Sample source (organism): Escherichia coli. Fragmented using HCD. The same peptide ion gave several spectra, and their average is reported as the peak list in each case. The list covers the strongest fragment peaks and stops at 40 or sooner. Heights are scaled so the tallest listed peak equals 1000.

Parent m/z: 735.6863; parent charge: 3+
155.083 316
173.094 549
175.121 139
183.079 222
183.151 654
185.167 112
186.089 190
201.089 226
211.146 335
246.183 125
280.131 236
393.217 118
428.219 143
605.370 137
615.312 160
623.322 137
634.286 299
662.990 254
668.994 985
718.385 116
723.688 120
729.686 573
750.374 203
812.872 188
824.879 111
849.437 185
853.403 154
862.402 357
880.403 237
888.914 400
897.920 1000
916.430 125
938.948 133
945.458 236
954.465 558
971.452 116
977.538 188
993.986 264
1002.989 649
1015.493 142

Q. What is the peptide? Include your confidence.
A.
  EAPLAVELDHDKVMNMQVK plus a potassium ion in place of a proton (+37.956 Da), site not determined: very strong

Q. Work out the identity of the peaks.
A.
- 897.92: y15++
- 668.99: y17+++
- 183.15: internal PL-CO
- 1002.99: y17++
- 729.69: parent-H2O+++
- 954.47: y16++
- 173.09: a2
- 888.91: y15-H2O++
- 862.40: y14++
- 211.15: internal PL
- 993.99: y17-H2O++
- 280.13: b3-H2O
- 945.46: y16-H2O++
- 201.09: b2
- 183.08: b2-H2O
- 750.37: y6
- 812.87: y13++
- 977.54: y8
- 849.44: y7
- 615.31: y10++
- 853.40: y14-H2O++
- 916.43: b16++
- 246.18: y2
- 393.22: b4-H2O
- 971.45: b17-H2O++